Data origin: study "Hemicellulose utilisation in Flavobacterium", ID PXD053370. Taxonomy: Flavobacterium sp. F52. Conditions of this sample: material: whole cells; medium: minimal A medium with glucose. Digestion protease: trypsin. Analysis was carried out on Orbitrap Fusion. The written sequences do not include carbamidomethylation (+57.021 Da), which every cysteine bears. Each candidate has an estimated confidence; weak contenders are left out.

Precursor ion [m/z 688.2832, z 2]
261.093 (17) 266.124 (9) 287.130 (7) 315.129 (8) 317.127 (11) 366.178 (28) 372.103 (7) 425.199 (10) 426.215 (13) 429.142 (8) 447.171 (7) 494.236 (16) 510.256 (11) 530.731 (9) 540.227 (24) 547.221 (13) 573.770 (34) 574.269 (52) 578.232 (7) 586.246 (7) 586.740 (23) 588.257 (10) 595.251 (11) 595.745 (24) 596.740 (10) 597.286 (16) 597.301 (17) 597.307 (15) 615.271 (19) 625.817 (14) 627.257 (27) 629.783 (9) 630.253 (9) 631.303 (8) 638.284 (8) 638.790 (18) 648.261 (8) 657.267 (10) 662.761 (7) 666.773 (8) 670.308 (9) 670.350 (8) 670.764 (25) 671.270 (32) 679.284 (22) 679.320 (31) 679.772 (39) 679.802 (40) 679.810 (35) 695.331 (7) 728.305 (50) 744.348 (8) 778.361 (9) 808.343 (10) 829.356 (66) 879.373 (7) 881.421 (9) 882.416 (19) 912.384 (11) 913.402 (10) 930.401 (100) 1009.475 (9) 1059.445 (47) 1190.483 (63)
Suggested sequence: GQMETTTSDYDK
P(correct): 0.99
PTMs: none
Elemental formula: C55H86N14O25S
Calculated monoisotopic mass: 1374.5609 Da
Mass error: -6.6 ppm
Share of listed intensity explained: 45%
Bonds covered: 8 of 11
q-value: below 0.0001
Residues whose order the peaks leave open: G1-Q2, Y10-K12
Ions assigned:
261.093 (17) [n/a] 266.124 (9) [n/a] 287.130 (7) [n/a] 315.129 (8) [n/a] 317.127 (11) [b(3)] 366.178 (28) [n/a] 372.103 (7) [n/a] 425.199 (10) [y(3)] 426.215 (13) [n/a] 429.142 (8) [b(4)-NH3] 447.171 (7) [n/a] 494.236 (16) [n/a] 510.256 (11) [n/a] 530.731 (9) [n/a] 540.227 (24) [y(4)] 547.221 (13) [b(5)] 573.770 (34) [n/a] 574.269 (52) [n/a] 578.232 (7) [n/a] 586.246 (7) [n/a] 586.740 (23) [y(10)-H2O++] 588.257 (10) [n/a] 595.251 (11) [n/a] 595.745 (24) [y(10)++] 596.740 (10) [n/a] 597.286 (16) [n/a] 597.301 (17) [n/a] 597.307 (15) [n/a] 615.271 (19) [n/a] 625.817 (14) [n/a] 627.257 (27) [y(5)] 629.783 (9) [n/a] 630.253 (9) [b(6)-H2O] 631.303 (8) [n/a] 638.284 (8) [n/a] 638.790 (18) [n/a] 648.261 (8) [b(6)] 657.267 (10) [n/a] 662.761 (7) [n/a] 666.773 (8) [n/a] 670.308 (9) [n/a] 670.350 (8) [n/a] 670.764 (25) [n/a] 671.270 (32) [n/a] 679.284 (22) [precursor-H2O++] 679.320 (31) [n/a] 679.772 (39) [precursor-NH3++] 679.802 (40) [n/a] 679.810 (35) [n/a] 695.331 (7) [n/a] 728.305 (50) [y(6)] 744.348 (8) [n/a] 778.361 (9) [n/a] 808.343 (10) [n/a] 829.356 (66) [y(7)] 879.373 (7) [n/a] 881.421 (9) [n/a] 882.416 (19) [n/a] 912.384 (11) [y(8)-H2O] 913.402 (10) [n/a] 930.401 (100) [y(8)] 1009.475 (9) [n/a] 1059.445 (47) [y(9)] 1190.483 (63) [y(10)]